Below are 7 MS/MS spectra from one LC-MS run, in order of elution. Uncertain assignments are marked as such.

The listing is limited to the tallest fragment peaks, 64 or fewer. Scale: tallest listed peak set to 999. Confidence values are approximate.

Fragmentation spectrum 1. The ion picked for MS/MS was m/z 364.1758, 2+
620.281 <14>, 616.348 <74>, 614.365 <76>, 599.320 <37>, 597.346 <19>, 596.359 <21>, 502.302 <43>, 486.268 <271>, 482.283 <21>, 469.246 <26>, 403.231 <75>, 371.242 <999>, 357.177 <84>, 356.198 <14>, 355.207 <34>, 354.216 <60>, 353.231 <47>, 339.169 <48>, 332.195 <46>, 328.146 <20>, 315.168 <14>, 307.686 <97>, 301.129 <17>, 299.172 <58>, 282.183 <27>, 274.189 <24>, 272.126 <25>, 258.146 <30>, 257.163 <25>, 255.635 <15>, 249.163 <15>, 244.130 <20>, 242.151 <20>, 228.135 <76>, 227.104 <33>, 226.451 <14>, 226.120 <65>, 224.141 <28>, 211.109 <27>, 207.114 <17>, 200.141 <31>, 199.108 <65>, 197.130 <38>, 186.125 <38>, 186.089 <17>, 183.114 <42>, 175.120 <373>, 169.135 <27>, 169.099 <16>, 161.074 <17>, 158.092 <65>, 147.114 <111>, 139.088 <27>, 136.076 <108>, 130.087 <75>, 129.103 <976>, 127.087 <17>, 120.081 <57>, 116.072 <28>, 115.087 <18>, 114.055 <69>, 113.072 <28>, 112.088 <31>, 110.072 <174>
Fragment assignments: no ion series assigned
First choice: none found

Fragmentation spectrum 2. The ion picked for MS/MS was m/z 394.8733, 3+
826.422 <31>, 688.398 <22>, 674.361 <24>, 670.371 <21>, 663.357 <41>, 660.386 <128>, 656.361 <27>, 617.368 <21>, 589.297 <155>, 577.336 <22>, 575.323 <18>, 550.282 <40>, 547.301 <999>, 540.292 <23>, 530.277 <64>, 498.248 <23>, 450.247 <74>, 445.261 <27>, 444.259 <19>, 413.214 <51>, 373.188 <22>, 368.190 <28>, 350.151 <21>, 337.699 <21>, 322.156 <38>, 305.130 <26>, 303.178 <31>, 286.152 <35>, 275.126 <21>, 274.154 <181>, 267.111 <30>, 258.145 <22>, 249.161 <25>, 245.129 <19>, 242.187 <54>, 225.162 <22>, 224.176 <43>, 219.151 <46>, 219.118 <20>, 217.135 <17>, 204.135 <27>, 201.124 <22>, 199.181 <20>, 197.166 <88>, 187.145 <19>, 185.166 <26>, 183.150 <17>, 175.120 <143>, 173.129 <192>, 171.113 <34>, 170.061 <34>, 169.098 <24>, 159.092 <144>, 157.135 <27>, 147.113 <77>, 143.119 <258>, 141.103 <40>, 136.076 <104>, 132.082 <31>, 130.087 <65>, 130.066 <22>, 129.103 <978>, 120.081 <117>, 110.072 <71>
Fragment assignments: y1 = 147.11; y3 = 413.21; y5 = 663.36; y6 = 826.42; b2 = 171.11; y1-H2O = 129.10; y1-NH3 = 130.09; y2-H2O = 258.15; y2-NH3++ = 130.07; y7-NH3++ = 498.25; a2 = 143.12; imm(H) = 110.07; imm(Y) = 136.08; imm(W) = 159.09
First choice: GLWYLHHEK (0.95)

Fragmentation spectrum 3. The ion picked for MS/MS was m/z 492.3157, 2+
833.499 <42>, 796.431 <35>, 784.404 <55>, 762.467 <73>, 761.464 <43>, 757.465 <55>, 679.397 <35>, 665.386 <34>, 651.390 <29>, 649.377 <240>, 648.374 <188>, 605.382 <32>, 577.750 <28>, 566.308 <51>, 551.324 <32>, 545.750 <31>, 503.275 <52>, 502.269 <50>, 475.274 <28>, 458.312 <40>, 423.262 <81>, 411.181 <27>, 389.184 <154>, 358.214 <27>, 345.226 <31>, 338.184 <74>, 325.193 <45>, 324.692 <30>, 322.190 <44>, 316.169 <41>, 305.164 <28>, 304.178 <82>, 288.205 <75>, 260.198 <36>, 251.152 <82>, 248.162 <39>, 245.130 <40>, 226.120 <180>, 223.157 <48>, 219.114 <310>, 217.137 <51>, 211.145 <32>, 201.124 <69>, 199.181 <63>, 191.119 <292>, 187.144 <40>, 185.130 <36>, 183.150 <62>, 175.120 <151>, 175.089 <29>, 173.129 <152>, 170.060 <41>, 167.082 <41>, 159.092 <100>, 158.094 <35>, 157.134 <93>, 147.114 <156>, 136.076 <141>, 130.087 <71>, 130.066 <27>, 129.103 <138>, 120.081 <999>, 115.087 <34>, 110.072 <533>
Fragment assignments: no ion series assigned
First choice: none found

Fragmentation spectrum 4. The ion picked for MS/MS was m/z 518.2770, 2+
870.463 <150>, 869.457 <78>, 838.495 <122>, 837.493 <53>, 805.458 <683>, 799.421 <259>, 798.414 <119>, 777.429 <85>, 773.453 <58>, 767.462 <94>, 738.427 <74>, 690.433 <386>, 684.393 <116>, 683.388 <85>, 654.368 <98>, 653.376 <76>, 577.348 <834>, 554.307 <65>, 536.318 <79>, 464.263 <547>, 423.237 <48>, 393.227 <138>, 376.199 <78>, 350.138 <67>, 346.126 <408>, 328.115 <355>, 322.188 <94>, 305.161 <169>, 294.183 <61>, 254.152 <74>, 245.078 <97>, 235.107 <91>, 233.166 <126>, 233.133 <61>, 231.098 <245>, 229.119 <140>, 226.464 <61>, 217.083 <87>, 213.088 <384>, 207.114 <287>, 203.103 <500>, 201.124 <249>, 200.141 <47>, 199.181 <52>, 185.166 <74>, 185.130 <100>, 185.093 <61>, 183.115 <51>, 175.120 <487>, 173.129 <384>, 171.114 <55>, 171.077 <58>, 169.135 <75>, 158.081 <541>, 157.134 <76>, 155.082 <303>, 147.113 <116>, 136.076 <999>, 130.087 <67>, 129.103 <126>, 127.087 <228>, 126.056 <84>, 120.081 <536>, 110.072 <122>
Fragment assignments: y1 = 147.11; y4 = 464.26; y5 = 577.35; y6 = 690.43; y7 = 805.46; b2 = 231.10; b3 = 346.13; y1-H2O = 129.10; y1-NH3 = 130.09; b2-H2O = 213.09; b3-H2O = 328.12; a2 = 203.10
First choice: ETDIISVMK (0.45)
Further peaks fit a co-eluting peptide: YADFLTFR (2+), giving y1 = 175.12; y2 = 322.19; b3 = 350.14; y3 = 423.24; y5 = 683.39; y7 = 869.46

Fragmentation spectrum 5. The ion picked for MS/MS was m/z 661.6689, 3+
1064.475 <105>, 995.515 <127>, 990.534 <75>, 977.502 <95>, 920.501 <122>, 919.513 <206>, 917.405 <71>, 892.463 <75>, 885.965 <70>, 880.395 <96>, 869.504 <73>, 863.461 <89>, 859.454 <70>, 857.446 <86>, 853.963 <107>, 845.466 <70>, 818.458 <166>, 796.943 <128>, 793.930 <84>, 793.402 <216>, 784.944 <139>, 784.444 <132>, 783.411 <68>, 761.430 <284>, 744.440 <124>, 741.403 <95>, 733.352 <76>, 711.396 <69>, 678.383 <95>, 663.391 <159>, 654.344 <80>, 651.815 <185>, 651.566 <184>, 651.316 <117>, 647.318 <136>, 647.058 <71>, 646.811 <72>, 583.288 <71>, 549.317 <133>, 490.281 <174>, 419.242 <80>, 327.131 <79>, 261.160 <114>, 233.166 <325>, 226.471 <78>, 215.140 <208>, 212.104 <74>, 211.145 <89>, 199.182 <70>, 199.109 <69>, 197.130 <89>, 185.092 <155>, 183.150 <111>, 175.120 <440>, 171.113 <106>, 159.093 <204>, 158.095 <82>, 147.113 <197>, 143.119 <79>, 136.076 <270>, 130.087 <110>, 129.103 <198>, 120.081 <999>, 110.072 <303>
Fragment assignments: no ion series assigned
First choice: none found

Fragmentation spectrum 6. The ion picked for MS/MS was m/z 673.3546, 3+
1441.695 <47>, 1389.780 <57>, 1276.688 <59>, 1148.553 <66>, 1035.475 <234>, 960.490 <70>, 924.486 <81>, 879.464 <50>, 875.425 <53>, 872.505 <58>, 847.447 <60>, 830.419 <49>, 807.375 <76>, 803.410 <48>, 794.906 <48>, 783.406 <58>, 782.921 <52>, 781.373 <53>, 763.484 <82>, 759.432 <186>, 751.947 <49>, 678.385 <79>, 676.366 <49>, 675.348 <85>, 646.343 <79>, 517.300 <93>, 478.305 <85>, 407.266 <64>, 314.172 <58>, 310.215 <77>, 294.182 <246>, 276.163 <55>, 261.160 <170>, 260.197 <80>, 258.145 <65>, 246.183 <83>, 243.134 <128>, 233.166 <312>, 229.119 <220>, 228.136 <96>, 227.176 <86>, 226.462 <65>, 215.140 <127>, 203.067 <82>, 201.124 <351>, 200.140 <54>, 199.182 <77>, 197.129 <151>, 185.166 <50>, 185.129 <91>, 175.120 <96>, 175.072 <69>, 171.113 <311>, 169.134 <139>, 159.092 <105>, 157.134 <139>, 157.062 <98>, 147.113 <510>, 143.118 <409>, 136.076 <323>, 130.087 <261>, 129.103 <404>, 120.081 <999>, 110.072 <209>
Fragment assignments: no ion series assigned
First choice: no reliable match

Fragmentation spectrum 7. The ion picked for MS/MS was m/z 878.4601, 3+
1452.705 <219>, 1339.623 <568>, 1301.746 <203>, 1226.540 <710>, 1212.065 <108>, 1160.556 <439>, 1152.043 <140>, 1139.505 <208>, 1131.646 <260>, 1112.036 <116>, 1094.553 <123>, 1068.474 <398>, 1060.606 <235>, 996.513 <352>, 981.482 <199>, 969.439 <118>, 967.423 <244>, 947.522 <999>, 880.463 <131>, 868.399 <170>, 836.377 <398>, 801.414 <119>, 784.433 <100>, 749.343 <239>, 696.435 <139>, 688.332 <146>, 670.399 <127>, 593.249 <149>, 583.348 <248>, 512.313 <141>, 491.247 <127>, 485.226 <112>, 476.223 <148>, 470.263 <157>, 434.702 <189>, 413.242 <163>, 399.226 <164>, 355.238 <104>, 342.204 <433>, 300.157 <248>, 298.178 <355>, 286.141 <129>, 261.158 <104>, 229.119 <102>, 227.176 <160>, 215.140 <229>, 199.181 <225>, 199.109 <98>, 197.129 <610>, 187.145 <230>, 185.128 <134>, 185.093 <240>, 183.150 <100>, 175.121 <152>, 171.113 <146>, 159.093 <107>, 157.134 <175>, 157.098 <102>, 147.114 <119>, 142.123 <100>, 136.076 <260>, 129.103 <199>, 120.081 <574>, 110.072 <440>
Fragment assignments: y1 = 147.11; y3 = 261.16; y7 = 670.40; y8 = 784.43; y10 = 996.51; b2 = 185.13; b3 = 300.16; b4 = 413.24; y1-H2O = 129.10; a2 = 157.13; imm(F) = 120.08; imm(Y) = 136.08
First choice: AIDLLYDAALVSSGFTPDNPAQLGGK (0.75)

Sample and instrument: Proteolytic enzyme: trypsin. The method of fragmentation was HCD.